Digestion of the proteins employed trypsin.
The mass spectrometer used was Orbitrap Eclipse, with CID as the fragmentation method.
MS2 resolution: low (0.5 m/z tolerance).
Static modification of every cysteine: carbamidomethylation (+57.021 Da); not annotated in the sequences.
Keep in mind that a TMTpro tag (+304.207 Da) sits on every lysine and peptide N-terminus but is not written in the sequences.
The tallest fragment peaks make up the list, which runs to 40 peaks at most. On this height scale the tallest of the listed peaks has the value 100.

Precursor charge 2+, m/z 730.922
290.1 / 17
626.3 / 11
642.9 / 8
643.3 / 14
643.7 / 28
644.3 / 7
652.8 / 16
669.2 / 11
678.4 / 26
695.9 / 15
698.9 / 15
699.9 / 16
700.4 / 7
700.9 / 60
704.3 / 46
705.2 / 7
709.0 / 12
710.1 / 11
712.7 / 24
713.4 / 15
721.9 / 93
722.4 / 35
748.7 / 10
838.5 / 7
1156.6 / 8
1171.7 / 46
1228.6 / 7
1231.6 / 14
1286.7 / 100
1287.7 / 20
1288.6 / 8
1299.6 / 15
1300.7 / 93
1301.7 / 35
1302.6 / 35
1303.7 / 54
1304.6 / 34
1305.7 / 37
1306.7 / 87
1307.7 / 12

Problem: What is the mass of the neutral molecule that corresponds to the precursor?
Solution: Evaluating 2 × (m/z − 1.00728) gives 1459.829 Da.

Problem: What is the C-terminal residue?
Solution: Arginine, R.

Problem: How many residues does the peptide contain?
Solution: Peptide length = 7 residues.

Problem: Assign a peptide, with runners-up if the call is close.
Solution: TKGFEDR (good)

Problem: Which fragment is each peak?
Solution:
290.1	y2
643.7	b6++
721.9	prec-H2O++
838.5	b2
1171.7	b5
1286.7	b6
1287.7	b6 isotope

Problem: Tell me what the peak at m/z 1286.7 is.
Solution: That's b6 at m/z 1286.7, in other words the first 6 residues (TKGFED), charge 1+.

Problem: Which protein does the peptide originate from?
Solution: Ribose ABC transport system, periplasmic ribose-binding protein RbsB (KY5_7372c, A0A291QKP0), residues 217 to 223.